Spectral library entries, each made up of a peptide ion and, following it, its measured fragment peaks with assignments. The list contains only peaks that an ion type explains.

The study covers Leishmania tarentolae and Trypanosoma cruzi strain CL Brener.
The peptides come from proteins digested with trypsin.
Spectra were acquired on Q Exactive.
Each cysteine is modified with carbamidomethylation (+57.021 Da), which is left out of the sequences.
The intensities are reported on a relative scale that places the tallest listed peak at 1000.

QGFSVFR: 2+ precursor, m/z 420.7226
m/z 72.082, Int. 109 immonium V
m/z 84.045, Int. 214 immonium Q-NH3
m/z 101.071, Int. 103 a1
m/z 120.081, Int. 1000 immonium F
m/z 158.093, Int. 39 a2
m/z 168.076, Int. 240 b2-H2O
m/z 169.061, Int. 108 b2-NH3
m/z 175.119, Int. 295 y1
m/z 305.161, Int. 58 a3
m/z 322.187, Int. 590 y2
m/z 411.716, Int. 793 prec-H2O²⁺
m/z 508.288, Int. 483 y4
m/z 655.356, Int. 145 y5
Confidence: 0.95

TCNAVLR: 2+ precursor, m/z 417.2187
m/z 72.082, Int. 156 immonium V
m/z 74.061, Int. 718 a1
m/z 86.097, Int. 97 immonium L/I
m/z 87.056, Int. 130 immonium N
m/z 133.043, Int. 104 immonium C(cam)
m/z 143.118, Int. 67 int. AV-CO
m/z 158.093, Int. 33 y1-NH3
m/z 171.113, Int. 88 int. AV
m/z 175.119, Int. 331 y1
m/z 186.088, Int. 46 int. NA
m/z 234.091, Int. 186 a2
m/z 244.076, Int. 16 b2-H2O
m/z 262.086, Int. 370 b2
m/z 271.177, Int. 101 y2-NH3
m/z 275.081, Int. 67 int. CN
m/z 285.156, Int. 93 int. NAV
m/z 288.204, Int. 324 y2
m/z 346.119, Int. 39 int. CNA
m/z 358.184, Int. 86 y6-NH3²⁺
m/z 366.696, Int. 137 y6²⁺
m/z 370.247, Int. 30 y3-NH3
m/z 376.131, Int. 47 b3
m/z 387.273, Int. 269 y3
m/z 447.167, Int. 26 b4
m/z 458.310, Int. 415 y4
m/z 555.329, Int. 128 y5-NH3
m/z 572.353, Int. 1000 y5
m/z 715.357, Int. 44 y6-NH3
m/z 732.386, Int. 93 y6
Confidence: 0.99

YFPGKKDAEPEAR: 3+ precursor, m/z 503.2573
m/z 120.081, Int. 557 immonium F
m/z 136.076, Int. 862 immonium Y
m/z 175.119, Int. 129 y1
m/z 236.631, Int. 112 y4²⁺
m/z 246.157, Int. 325 y2
m/z 283.146, Int. 1000 a2
m/z 472.254, Int. 440 y4
m/z 522.279, Int. 128 y9²⁺
m/z 599.316, Int. 953 y11²⁺
m/z 672.336, Int. 167 y6
m/z 787.362, Int. 404 y7
m/z 915.455, Int. 155 y8
Confidence: 0.99

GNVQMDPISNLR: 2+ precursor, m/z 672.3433
m/z 155.046, Int. 53 b2-NH3
m/z 172.073, Int. 486 b2
m/z 175.120, Int. 70 y1
m/z 228.136, Int. 92 int. VQ
m/z 243.147, Int. 60 a3
m/z 271.142, Int. 112 b3
m/z 489.285, Int. 177 y4
m/z 528.270, Int. 91 y9-H2O²⁺
m/z 699.420, Int. 1000 y6
m/z 814.445, Int. 239 y7
m/z 945.493, Int. 447 y8
m/z 1073.538, Int. 197 y9
Confidence: 0.99

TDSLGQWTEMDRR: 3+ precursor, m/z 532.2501
m/z 112.087, Int. 102 immonium R-NH3
m/z 175.119, Int. 108 y1
m/z 189.087, Int. 175 a2
m/z 217.082, Int. 570 b2
m/z 286.105, Int. 180 b3-H2O
m/z 304.114, Int. 128 b3
m/z 331.221, Int. 409 y2
m/z 589.771, Int. 934 y9²⁺
m/z 646.315, Int. 140 y10²⁺
m/z 689.831, Int. 1000 y11²⁺
m/z 747.342, Int. 242 y12²⁺
Confidence: 0.98